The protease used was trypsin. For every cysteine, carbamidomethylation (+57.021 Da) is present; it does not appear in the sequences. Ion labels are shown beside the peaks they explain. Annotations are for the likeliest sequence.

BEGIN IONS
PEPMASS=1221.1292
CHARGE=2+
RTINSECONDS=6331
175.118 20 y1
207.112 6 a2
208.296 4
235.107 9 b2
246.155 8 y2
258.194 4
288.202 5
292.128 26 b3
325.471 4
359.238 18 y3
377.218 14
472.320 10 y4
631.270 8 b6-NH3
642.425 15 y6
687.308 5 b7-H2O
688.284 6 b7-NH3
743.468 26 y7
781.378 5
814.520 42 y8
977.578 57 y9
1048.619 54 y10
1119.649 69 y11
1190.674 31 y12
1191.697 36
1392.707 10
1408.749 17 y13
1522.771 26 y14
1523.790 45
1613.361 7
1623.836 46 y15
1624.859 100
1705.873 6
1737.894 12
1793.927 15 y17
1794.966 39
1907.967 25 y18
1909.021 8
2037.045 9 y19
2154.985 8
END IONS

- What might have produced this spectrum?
  AYGIENGLTNW(+31.99)AAAYATGLLLAR, high

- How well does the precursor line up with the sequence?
  The computed m/z is 1221.1266; the error is therefore +2.1 ppm.

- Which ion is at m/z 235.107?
  m/z 235.107, ion b2, the first 2 residues (AY), charge 1+.

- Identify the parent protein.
  Ribosomal protein L5 homologue (smu4331, Q2WEJ8), residues 29 to 51.